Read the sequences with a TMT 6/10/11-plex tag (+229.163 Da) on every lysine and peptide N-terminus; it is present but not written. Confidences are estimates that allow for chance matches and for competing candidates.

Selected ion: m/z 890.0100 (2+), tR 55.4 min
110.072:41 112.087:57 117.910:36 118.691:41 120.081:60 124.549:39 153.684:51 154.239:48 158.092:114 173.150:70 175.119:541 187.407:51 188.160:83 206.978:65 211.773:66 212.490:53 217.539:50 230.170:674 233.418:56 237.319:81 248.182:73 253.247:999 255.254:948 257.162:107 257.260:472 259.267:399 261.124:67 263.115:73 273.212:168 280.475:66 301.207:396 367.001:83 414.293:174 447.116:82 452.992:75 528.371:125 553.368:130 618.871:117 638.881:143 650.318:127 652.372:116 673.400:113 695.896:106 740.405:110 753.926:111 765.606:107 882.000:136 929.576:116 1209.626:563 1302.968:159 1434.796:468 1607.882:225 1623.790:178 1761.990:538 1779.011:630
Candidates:
- ALRPYFELTNAVR (0.99)
Modified residues: only the fixed ones | Calculated monoisotopic mass: 1778.0042 Da | Precursor mass error: +0.7 ppm | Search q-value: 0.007 | Measured neutral mass: 1778.005 Da
Ions assigned: 175.119: y1; 673.400: y6; 1209.626: y10; 301.207: b1; 414.293: b2; 1434.796: b10; 158.092: y1-NH3; 257.162: y2-NH3; 553.368: b3-NH3; 652.372: b9-NH3++; 273.212: a1; 1779.011: p; 650.318: int(PYFEL); 112.087: immonium R-NH3; 120.081: immonium F; 230.170: cleaved tag

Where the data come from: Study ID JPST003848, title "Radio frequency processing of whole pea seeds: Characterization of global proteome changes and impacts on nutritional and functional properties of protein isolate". The specimen is from Lathyrus oleraceus subsp. oleraceus. Sample details: material: seed protein isolate. The digestion used trypsin. Measured on Q Exactive.